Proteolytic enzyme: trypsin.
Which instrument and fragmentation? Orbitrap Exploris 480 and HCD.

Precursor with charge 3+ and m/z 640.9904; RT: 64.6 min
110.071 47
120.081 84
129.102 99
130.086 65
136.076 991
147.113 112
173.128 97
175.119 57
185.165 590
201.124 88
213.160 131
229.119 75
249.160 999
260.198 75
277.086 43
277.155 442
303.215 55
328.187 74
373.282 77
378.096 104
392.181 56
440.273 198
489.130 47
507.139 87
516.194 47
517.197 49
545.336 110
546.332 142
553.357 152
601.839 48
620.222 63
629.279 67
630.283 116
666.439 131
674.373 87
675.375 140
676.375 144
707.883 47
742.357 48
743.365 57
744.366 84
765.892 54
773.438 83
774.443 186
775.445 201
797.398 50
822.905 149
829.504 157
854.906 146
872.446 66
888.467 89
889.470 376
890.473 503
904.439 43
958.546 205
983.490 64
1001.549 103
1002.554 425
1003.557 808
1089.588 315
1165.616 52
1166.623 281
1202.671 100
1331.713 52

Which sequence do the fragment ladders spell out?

For precursor m/z 640.9904 and charge 3+: neutral mass 1919.949 Da.

y series from the C-terminal end, starting value H2O + H+ (19.018):
y1 147.113: +128.095 = K
y2 303.215: +156.102 = R
y3 440.273: +137.058 = H
y4 553.357: +113.084 = L/I
y5 666.439: +113.082 = L/I
y6 829.504: +163.065 = Y
y7 958.546: +129.042 = E
y8 1089.588: +131.042 = M
y9 1202.671: +113.083 = L/I
y10 1331.713: +129.042 = E
The whole peptide (MH+) lies 589.24 above the last y ion, matching residues left unassigned

b series from the N-terminal end, starting value H+ (1.007):
b2 213.160: +212.153 = a gap that could be L/I + V
b3 328.187: +115.027 = D

Between the cleavages of b 328.187 and y 1331.713, by the precursor mass: 262.06 = a gap that could be D + M(+15.99), or M + M

These steps get as far as [212.153 Da]D[262.06 Da]ELMEYLLHRK, leaving the gaps open. Any L could be I.

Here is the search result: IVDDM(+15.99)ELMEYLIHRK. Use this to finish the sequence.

- IV: calculated 212.152, observed 212.153
- DM(+15.99): calculated 262.062, observed 262.06
Peptide mass: 1919.949 Da (calculated).

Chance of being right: 99%
Peak identities: 110.071 Imm-H, 129.102 y1-H2O, 130.086 y1-NH3, 136.076 Imm-Y, 147.113 y1, 185.165 a2, 213.160 b2, 303.215 y2, 328.187 b3, 378.096 int(DDM(+15.99)), 440.273 y3, 507.139 int(DDM(+15.99)E), 553.357 y4, 601.839 y9++, 666.439 y5, 797.398 y12++, 822.905 y13-CH4SO++, 829.504 y6, 854.906 y13++, 872.446 y14-CH4SO++, 904.439 y14++, 958.546 y7, 1089.588 y8, 1202.671 y9, 1331.713 y10